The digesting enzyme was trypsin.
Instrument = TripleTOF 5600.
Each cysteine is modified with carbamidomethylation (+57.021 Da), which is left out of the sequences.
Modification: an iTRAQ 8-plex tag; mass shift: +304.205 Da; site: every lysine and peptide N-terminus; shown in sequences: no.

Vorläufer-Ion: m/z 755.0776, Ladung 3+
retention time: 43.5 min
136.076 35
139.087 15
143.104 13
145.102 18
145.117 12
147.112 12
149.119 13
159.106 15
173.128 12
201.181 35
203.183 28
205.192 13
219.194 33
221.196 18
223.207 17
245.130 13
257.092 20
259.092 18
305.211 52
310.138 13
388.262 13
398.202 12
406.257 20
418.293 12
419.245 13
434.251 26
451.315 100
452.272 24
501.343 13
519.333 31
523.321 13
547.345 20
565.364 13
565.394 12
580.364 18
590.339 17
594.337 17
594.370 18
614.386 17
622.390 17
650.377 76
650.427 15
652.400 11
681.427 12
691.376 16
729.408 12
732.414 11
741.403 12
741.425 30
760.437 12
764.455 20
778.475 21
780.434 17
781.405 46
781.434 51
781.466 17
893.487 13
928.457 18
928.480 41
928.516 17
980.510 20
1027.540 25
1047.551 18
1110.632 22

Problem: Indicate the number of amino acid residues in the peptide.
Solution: 15 amino acid residues.

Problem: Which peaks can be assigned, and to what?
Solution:
- 451.315: y1 +K
- 580.364: y2 +E
- 778.475: y4 +PT
- 406.257: b1 +T
- 519.333: b2 +L
- 650.377: b3 +M
- 781.434: b4 +M
- 928.480: b5 +F
- 1027.540: b6 +V
- 760.437: y4-H2O
- 501.343: b2-H2O
- 622.390: a3
- 305.211: intact tag

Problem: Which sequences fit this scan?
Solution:
  TLMMFVTVSGNPTEK (99%)

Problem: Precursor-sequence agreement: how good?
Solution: That is an error of -4.6 ppm, since the calculated m/z is 755.0811.